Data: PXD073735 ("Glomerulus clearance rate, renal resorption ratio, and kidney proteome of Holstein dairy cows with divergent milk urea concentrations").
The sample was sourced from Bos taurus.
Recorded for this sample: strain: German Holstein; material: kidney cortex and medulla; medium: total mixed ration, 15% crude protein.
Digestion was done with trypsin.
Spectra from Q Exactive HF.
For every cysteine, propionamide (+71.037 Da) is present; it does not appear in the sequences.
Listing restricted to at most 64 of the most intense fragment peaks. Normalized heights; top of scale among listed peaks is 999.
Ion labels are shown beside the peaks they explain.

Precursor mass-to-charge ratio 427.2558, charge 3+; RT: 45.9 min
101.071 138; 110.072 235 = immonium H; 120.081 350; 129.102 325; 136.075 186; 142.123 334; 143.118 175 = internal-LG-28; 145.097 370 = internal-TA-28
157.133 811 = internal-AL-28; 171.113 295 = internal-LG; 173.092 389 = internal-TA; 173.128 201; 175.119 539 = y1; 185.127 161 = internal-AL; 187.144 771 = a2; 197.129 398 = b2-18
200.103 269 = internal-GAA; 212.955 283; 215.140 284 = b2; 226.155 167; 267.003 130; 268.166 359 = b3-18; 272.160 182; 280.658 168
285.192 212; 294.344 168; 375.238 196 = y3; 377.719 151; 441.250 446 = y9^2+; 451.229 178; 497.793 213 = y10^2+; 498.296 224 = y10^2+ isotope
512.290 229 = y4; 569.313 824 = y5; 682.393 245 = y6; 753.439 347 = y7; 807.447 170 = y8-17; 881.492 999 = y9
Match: LTALGAALGHSIR (high)
Modified residues: none; Share of listed intensity explained: 74%; Backbone bonds with an ion: 9 of 12; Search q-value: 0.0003; Order not fixed by the main ion series: L1-T2, G5-A6, S11-I12